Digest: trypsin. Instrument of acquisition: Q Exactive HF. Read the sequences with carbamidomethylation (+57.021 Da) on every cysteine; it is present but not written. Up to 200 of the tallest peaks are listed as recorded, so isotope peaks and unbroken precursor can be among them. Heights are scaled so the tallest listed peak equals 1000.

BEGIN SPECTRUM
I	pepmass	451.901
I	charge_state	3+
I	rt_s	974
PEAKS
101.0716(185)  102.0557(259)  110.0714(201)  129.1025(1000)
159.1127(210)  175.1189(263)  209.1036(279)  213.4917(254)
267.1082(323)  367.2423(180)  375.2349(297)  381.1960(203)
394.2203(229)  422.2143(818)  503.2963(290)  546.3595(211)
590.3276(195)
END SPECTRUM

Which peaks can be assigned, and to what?
175.12 = y1 | 375.23 = y3 | 503.30 = y4 | 590.33 = y5 | 209.10 = b2 | 422.21 = b5 | 394.22 = a5 | 101.07 = Imm-Q | 102.06 = Imm-E | 110.07 = Imm-H

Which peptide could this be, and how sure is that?
1. AHGGVVNESQTVR (confidence 0.99)